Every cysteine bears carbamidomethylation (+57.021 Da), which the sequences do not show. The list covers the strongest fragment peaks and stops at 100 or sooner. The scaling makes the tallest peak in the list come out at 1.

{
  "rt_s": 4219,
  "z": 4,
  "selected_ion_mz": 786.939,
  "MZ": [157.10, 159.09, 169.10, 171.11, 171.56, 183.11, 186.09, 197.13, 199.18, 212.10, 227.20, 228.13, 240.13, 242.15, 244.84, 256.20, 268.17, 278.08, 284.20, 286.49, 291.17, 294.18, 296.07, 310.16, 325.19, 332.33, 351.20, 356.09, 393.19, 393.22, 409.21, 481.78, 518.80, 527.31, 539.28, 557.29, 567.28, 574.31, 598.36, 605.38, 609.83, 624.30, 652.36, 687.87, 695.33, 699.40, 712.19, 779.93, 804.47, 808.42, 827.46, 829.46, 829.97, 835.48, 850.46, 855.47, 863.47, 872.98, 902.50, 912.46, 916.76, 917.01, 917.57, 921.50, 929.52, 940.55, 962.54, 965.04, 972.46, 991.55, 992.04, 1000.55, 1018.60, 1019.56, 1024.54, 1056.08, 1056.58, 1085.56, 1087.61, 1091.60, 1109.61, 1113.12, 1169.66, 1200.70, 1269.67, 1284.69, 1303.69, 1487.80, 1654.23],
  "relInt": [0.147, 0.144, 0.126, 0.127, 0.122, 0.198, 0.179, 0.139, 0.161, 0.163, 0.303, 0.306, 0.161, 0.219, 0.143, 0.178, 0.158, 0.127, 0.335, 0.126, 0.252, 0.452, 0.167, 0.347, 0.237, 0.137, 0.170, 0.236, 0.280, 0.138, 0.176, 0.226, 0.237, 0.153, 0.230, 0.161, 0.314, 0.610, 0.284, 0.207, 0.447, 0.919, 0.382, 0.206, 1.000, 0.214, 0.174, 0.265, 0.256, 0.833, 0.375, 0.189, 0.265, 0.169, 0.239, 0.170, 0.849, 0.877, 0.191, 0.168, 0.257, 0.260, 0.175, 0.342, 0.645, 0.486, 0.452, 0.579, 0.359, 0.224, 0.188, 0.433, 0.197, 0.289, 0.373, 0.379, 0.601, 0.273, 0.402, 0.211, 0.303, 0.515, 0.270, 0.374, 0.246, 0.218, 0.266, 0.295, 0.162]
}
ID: KVAEVATQLFITNDKPNIAGLILAGSADFK (99%)
Molecular formula: C143H234N36O43
Intensity explained: 33%
Backbone bonds with an ion: 17 of 29
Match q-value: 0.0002
Marked peaks:
internal IAG	242.15
internal GLI	284.20
b6-NH3^2	291.17
y2	294.18
internal PNI	325.19
y3	409.21
b5	527.31
y5	567.28
b6	598.36
y6	624.30
y7	695.33
b7	699.40
y8	808.42
b8	827.46
y9	921.50
b9	940.55
b18^2	992.04
b20^2	1056.08
b20^2 iso1	1056.58
b10	1087.61
y11	1091.60
b11	1200.70

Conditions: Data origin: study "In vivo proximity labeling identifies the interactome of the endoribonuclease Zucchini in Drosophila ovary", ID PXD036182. Biological source: Drosophila melanogaster. The sample: material: ovary; extract: streptavidin-enriched biotinylated peptides. The protein sample was treated with trypsin for digestion. Setup: Orbitrap Eclipse, HCD.